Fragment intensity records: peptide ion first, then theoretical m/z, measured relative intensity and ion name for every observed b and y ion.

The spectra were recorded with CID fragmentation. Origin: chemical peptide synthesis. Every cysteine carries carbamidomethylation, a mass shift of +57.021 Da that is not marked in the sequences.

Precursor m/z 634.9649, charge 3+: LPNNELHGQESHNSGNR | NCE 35
(211.144,4) "b2" | (342.662,4) "y6++" | (346.183,7) "y3" | (386.178,14) "y7++" | (433.215,18) "y4" | (439.230,4) "b4" | (450.700,7) "y8++" | (543.240,25) "y10++" |
(547.258,32) "y5" | (566.773,7) "b10++" | (568.273,18) "b5" | (611.769,54) "y11++" | (668.311,43) "y12++" | (678.818,11) "b12++" | (684.317,11) "y6" | (732.832,14) "y13++" |
(735.840,4) "b13++" | (771.349,18) "y7" | (789.854,46) "y14++" | (818.416,21) "b7" | (846.875,100) "y15++" | (864.888,11) "b16++" | (895.402,57) "y16++" | (900.392,4) "y8" |
(1085.472,7) "y10" | (1132.538,4) "b10"

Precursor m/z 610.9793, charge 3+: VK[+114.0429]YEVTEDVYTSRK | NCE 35
(195.627,2) "y3++" | (246.150,1) "y4++" | (253.142,9) "b3++" | (327.682,7) "y5++" | (342.214,11) "b2" | (377.216,11) "y6++" | (390.246,7) "y3" | (417.721,2) "b6++" |
(434.730,7) "y7++" | (482.243,3) "b7++" | (491.294,21) "y4" | (499.251,6) "y8++" | (505.277,6) "b3" | (539.756,14) "b8++" | (549.775,8) "y9++" | (589.290,9) "b9++" |
(599.309,24) "y10++" | (634.320,4) "b4" | (654.357,39) "y5" | (663.830,10) "y11++" | (670.822,1) "b10++" | (721.346,2) "b11++" | (733.388,11) "b5" | (745.362,100) "y12++" |
(753.425,7) "y6" | (764.862,3) "b12++" | (834.436,5) "b6" | (842.912,9) "b13++" | (866.431,16) "y13++" | (868.452,8) "y7" | (963.478,2) "b7" | (997.495,2) "y8" |
(1078.505,12) "b8" | (1098.543,2) "y9" | (1177.573,4) "b9"

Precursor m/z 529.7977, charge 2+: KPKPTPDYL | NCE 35
(226.155,18) "b2" | (295.165,21) "y2" | (354.250,6) "b3" | (382.719,5) "b7++" | (464.250,100) "b8++" | (465.750,5) "y8++" | (507.245,29) "y4" | (552.350,11) "b5" |
(608.293,1) "y5" | (649.403,1) "b6" | (705.345,13) "y6" | (764.430,29) "b7" | (833.440,19) "y7" | (927.493,9) "b8" | (930.493,24) "y8"

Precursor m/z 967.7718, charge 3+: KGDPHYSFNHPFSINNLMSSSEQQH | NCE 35
(284.135,1) "y2" | (301.151,11) "b3" | (393.182,1) "b7++" | (398.203,1) "b4" | (412.194,2) "y3" | (535.262,3) "b5" | (541.237,2) "y4" | (592.268,4) "b10++" |
(628.269,7) "y5" | (640.794,2) "b11++" | (698.326,6) "b6" | (714.328,12) "b12++" | (715.301,14) "y6" | (757.844,5) "b13++" | (785.358,5) "b7" | (802.333,29) "y7" |
(811.367,2) "y14++" | (814.386,9) "b14++" | (859.894,32) "y15++" | (871.408,13) "b15++" | (928.429,19) "b16++" | (932.426,3) "b8" | (933.373,31) "y8" | (985.445,22) "y17++" |
(1046.469,14) "b9" | (1050.491,33) "b18++" | (1094.007,4) "b19++" | (1102.495,10) "y19++" | (1137.523,5) "b20++" | (1160.500,11) "y10" | (1181.039,1) "b21++" | (1183.528,36) "b10" |
(1245.561,11) "b22++" | (1252.556,2) "y21++" | (1274.543,15) "y11" | (1301.082,100) "y22++" | (1309.590,15) "b23++" | (1358.596,1) "y23++" | (1387.627,7) "y12" | (1427.649,1) "b12" |
(1474.659,7) "y13" | (1621.728,1) "y14" | (1718.780,4) "y15"

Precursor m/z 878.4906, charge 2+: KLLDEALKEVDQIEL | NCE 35
(355.270,8) "b3" | (374.229,2) "y3" | (456.282,2) "b8++" | (470.297,12) "b4" | (487.264,2) "y8++" | (502.287,4) "y4" | (520.803,2) "b9++" | (570.337,3) "b10++" |
(579.324,1) "y10++" | (599.340,8) "b5" | (617.314,6) "y5" | (627.851,6) "b11++" | (643.846,4) "y11++" | (670.377,11) "b6" | (691.880,11) "b12++" | (701.359,2) "y12++" |
(716.383,3) "y6" | (748.422,85) "b13++" | (757.901,3) "y13++" | (783.461,36) "b7" | (812.943,100) "b14++" | (814.443,34) "y14++" | (845.425,5) "y7" | (911.556,13) "b8" |
(973.520,14) "y8" | (1040.599,9) "b9" | (1086.604,6) "y9" | (1139.667,24) "b10" | (1157.641,6) "y10" | (1254.694,22) "b11" | (1286.684,10) "y11" | (1382.753,8) "b12" |
(1401.711,3) "y12" | (1495.837,5) "b13" | (1514.795,3) "y13" | (1627.879,2) "y14"

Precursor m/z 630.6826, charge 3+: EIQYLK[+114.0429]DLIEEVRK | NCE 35
(201.645,1) "y3++" | (243.134,83) "b2" | (266.166,1) "y4++" | (303.214,1) "y2" | (330.687,3) "y5++" | (371.193,2) "b3" | (387.229,7) "y6++" | (402.282,5) "y3" |
(443.771,15) "y7++" | (445.243,2) "b6++" | (501.285,19) "y8++" | (502.756,8) "b7++" | (531.325,10) "y4" | (534.256,4) "b4" | (559.298,3) "b8++" | (615.840,8) "b9++" |
(622.354,37) "y9++" | (647.340,2) "b5" | (660.367,19) "y5" | (678.896,77) "y10++" | (680.361,5) "b10++" | (744.883,2) "b11++" | (760.428,100) "y11++" | (773.452,11) "y6" |
(794.417,1) "b12++" | (824.457,66) "y12++" | (872.467,8) "b13++" | (880.999,3) "y13++" | (886.536,4) "y7" | (889.478,1) "b6" | (1001.563,2) "y8"

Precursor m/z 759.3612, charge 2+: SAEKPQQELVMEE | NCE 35
(277.103,13) "y2" | (288.119,7) "b3" | (408.144,48) "y3" | (416.214,13) "b4" | (506.259,4) "b9++" | (507.212,15) "y4" | (513.267,1) "b5" | (555.793,22) "b10++" |
(615.805,3) "y10++" | (620.296,12) "y5" | (621.313,19) "b11++" | (641.325,6) "b6" | (680.327,4) "y11++" | (685.835,40) "b12++" | (715.845,6) "y12++" | (749.339,7) "y6" |
(769.384,5) "b7" | (877.397,3) "y7" | (898.427,12) "b8" | (1011.511,29) "b9" | (1102.509,19) "y9" | (1110.579,100) "b10" | (1230.604,3) "y10" | (1241.620,36) "b11"

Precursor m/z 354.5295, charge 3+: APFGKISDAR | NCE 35
(169.097,13) "b2" | (246.156,21) "y2" | (281.153,3) "y5++" | (307.687,3) "b6++" | (316.166,5) "b3" | (345.201,10) "y6++" | (373.187,13) "b4" | (408.716,8) "b8++" |
(447.246,100) "y8++" | (448.215,41) "y4" | (495.772,21) "y9++" | (501.282,5) "b5"

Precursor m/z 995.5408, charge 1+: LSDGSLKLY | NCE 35
(373.172,1) "b4" | (423.260,8) "y3" | (460.204,3) "b5" | (536.344,3) "y4" | (573.288,11) "b6" | (680.398,13) "y6" | (701.383,24) "b7" | (795.425,6) "y7" |
(814.467,100) "b8" | (882.457,1) "y8"

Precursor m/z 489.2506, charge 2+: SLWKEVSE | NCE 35
(148.060,4) "y1" | (201.123,29) "b2" | (235.092,17) "y2" | (387.203,7) "b3" | (389.193,20) "y6++" | (415.724,3) "b7++" | (445.735,2) "y7++" | (463.203,2) "y4" |
(591.298,16) "y5" | (644.340,2) "b5" | (743.409,24) "b6" | (777.378,100) "y6" | (830.441,13) "b7"

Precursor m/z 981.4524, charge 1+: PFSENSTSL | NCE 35
(320.182,5) "y3" | (332.160,16) "b3" | (407.214,4) "y4" | (461.203,61) "b4" | (521.257,12) "y5" | (575.246,100) "b5" | (650.299,9) "y6" | (662.278,63) "b6" |
(737.331,39) "y7" | (763.326,63) "b7" | (850.358,91) "b8" | (884.400,19) "y8"

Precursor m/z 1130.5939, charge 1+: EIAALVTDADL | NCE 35
(385.208,2) "b4" | (498.292,7) "b5" | (534.241,2) "y5" | (597.361,27) "b6" | (633.309,5) "y6" | (698.408,11) "b7" | (746.393,4) "y7" | (813.435,17) "b8" |
(817.430,4) "y8" | (884.472,55) "b9" | (888.467,6) "y9" | (999.499,100) "b10" | (1001.551,2) "y10"

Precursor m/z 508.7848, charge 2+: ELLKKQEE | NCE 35
(243.134,40) "b2" | (387.721,80) "y6++" | (435.258,80) "b7++" | (444.263,100) "y7++" | (533.257,60) "y4" | (661.352,80) "y5" | (774.436,80) "y6"

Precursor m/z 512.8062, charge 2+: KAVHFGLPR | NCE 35
(175.119,18) "y1" | (200.139,8) "b2" | (221.642,3) "y4++" | (272.172,23) "y2" | (292.171,3) "b5++" | (295.176,4) "y5++" | (299.208,13) "b3" | (320.682,2) "b6++" |
(363.706,41) "y6++" | (377.224,92) "b7++" | (385.256,10) "y3" | (413.240,36) "y7++" | (425.750,17) "b8++" | (436.267,33) "b4" | (442.277,85) "y4" | (448.759,100) "y8++" |
(583.335,29) "b5" | (589.346,82) "y5" | (640.357,5) "b6" | (726.405,87) "y6" | (753.441,20) "b7" | (825.473,41) "y7" | (850.493,8) "b8" | (896.510,33) "y8"